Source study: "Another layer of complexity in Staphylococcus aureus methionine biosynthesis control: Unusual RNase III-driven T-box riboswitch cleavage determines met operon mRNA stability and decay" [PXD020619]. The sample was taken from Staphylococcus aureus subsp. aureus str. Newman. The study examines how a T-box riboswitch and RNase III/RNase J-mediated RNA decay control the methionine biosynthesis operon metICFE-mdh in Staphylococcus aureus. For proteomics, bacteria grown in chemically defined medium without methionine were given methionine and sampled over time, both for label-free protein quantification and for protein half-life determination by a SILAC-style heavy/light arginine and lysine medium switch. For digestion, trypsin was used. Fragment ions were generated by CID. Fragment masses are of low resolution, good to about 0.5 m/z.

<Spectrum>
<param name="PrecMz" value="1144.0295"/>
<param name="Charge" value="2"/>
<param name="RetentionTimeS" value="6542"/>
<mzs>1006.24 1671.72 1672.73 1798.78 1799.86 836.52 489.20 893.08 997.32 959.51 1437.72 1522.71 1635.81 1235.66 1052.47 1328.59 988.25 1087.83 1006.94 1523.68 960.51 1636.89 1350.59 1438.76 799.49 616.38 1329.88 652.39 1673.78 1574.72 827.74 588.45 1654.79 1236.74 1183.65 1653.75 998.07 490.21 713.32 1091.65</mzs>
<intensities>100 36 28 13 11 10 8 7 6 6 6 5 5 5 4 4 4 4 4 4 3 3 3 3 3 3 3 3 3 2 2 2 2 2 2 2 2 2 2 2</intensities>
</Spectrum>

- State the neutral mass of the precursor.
  A neutral mass of 2286.044 Da follows from (m/z − 1.00728) × 2.

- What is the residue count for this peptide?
  The peptide has 18 residues.

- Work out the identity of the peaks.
  1006.24 y16++
1671.72 y13
1672.73 y13 13C
1798.78 b14
1799.86 b14 13C
836.52 y13++
489.20 y4
893.08 y14++
959.51 y7
1437.72 y11
1635.81 b13
1235.66 y9
1052.47 b9
1328.59 b11
1087.83 y17++
960.51 y7 13C
1636.89 b13 13C
1350.59 y10
1438.76 y11 13C
799.49 y6
616.38 b5
652.39 y5
1574.72 y12
588.45 a5
1654.79 y13-NH3
1236.74 y9 13C
1653.75 y13-H2O
490.21 y4 13C
713.32 b6

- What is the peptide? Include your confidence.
  LYPELPHSDYIC(cam)FYPMNK - 99%